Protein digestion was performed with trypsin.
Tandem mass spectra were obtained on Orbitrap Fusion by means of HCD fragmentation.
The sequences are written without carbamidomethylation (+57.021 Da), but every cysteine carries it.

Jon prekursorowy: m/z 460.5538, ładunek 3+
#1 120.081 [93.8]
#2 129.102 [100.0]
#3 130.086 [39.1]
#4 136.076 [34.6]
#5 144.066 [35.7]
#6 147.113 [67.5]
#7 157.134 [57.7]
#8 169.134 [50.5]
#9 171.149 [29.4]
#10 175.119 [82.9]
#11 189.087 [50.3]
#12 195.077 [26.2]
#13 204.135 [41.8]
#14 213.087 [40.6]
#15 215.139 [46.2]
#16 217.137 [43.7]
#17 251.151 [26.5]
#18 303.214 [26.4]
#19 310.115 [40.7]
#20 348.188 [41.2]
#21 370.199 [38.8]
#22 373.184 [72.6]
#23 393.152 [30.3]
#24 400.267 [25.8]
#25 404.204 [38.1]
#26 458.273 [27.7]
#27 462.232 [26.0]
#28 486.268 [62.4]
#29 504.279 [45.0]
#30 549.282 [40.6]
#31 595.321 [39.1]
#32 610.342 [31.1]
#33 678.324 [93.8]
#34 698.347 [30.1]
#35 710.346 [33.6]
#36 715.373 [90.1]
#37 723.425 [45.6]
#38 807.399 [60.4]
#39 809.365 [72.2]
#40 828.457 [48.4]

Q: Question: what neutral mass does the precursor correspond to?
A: It is 1378.640 Da, since (m/z − 1.00728) × 3 gives that value.

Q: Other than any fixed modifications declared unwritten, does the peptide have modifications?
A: No, nothing to report.

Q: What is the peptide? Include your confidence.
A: DTNELPDYEKR
ID confidence: 0.99

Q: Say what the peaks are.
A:
136.076 Y immonium
175.119 y1
189.087 a2
303.214 y2
404.204 y6++
595.321 y4
710.346 y5
807.399 y6